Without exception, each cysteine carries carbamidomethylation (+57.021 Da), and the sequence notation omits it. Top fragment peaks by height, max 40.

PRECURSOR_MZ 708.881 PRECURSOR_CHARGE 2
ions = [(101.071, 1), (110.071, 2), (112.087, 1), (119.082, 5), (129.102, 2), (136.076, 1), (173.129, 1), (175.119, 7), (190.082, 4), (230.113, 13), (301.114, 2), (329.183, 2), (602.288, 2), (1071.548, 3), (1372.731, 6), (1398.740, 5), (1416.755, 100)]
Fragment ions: 101.071 (Q immonium), 112.087 (R-NH3 immonium), 175.119 (y(1)), 230.113 (b(2)), 329.183 (b(3)), 1071.548 (y(9)-NH3), 1416.755 (prec)
Top candidate: TQVSTQAEQLRR
Confidence in the match: high, 90%
Modifications: none
Chemical formula: C57H101N21O21
Calculated monoisotopic mass: 1415.7481 Da
Bonds covered: 3 of 11
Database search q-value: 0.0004
Protein's organism: Homo sapiens
Stretches of unproven order: T1-Q2, S4-R11

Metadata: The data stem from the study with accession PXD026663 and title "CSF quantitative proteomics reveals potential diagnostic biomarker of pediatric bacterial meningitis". Sample from Homo sapiens. The sample: material: cerebrospinal fluid. Protease: trypsin. Mass spectrometer: Q Exactive. Fragment peaks have been charge-reduced to 1+ wherever their charge could be determined.